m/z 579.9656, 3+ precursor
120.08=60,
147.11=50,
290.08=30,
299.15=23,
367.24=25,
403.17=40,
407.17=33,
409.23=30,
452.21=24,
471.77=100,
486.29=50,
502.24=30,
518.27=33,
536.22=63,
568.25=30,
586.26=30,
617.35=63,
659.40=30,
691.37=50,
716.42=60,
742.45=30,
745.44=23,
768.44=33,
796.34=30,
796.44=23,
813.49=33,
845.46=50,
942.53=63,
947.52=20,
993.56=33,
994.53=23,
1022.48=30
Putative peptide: VFC(cam)ELFPEVVEEIK
Est. probability: 90%
Next best: none
Elemental formula: C81H124N16O24S
Calculated mass: 1736.8695 Da
Cleavages seen: 8 of 13
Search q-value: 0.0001
Precursor neutral mass: 1736.875 Da
Residues whose order the peaks leave open: V1-C3, L5-F6, E11-I13
Fragment assignments:
  147.11 y(1)
  518.27 y(4)
  617.35 y(5)
  716.42 y(6)
  845.46 y(7)
  471.77 y(8)^2
  407.17 b(3)
  536.22 b(4)
  1022.48 b(8)
  290.08 int(C(cam)E)
  403.17 int(C(cam)EL)
  120.08 imm. F

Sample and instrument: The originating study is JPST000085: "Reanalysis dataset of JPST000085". In terms of species, the sample is from Homo sapiens. iPSC (585A1) protein digest analysed without prefractionation on a 2-m monolithic silica C18 capillary column, TripleTOF 5600; searched with ProteinPilot, X!Tandem and Comet against UniProt/Swiss-Prot human, 1% FDR. Sample conditions: strain: 585A1 induced pluripotent stem cell line; material: cells. The protease used was trypsin. The mass spectrometer was TripleTOF 5600.